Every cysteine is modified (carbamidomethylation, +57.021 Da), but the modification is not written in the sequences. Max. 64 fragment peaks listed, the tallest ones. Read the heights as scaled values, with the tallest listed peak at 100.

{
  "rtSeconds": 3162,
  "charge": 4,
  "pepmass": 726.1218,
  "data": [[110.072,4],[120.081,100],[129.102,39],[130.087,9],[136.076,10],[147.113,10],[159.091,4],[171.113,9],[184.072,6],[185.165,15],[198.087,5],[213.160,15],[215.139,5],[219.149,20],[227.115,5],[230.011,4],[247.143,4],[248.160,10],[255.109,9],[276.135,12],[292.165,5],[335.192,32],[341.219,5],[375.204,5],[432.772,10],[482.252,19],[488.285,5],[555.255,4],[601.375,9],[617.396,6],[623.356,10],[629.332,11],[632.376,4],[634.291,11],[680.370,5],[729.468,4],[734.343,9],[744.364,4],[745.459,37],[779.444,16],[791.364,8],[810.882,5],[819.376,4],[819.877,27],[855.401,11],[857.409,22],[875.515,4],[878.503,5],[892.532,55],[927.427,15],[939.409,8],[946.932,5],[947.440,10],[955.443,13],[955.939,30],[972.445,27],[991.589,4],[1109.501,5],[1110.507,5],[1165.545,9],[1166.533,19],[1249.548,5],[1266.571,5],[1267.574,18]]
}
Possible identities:
1. YKLVLGAFVGGSAGNSLTGHN(deam)NNFFSTK (65%)
2. YKLVLGAFVGGSAGNSLTGHNNN(deam)FFSTK (25%)
3. YKLVLGAFVGGSAGNSLTGHNN(deam)NFFSTK (5%)
Localization is not certain.
Protein: Ficolin-1 (FCN1, O00602)
Residues: 232-259
Protein's organism: Homo sapiens
Peak identities (top candidate): y1 at 147.113 | y2 at 248.160 | y3 at 335.192 | y4 at 482.252 | y5 at 629.332 | y7 at 857.409 | y8 at 972.445 | y9 at 1109.501 | y9^2+ at 555.255 | y10 at 1166.533 | y11 at 1267.574 | y11^2+ at 634.291 | y13^2+ at 734.343 | y14^2+ at 791.364 | y15^2+ at 819.877 | y16^2+ at 855.401 | y18^2+ at 927.427 | y19^2+ at 955.939 | b2 at 292.165 | b5 at 617.396 | b7 at 745.459 | b8 at 892.532 | b9 at 991.589 | y1-H2O at 129.102 | y1-NH3 at 130.087 | y3-H2O^2+ at 159.091 | y11-H2O at 1249.548 | y15-H2O^2+ at 810.882 | y19-H2O^2+ at 946.932 | y19-NH3^2+ at 947.440 | b8-NH3 at 875.515 | b13-H2O^2+ at 623.356 | internal LG at 171.113 | internal LV-CO at 185.165 | internal LV at 213.160 | internal LT at 215.139 | internal FV-CO at 219.149 | internal FV at 247.143 | internal GAF at 276.135 | internal VLGA at 341.219 | internal GAFV at 375.204 | H immonium at 110.072 | F immonium at 120.081 | Y immonium at 136.076 | y9 isotope at 1110.507

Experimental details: Sampled organism(s): Homo sapiens. Proteins were cut into peptides with trypsin. The method of fragmentation was HCD.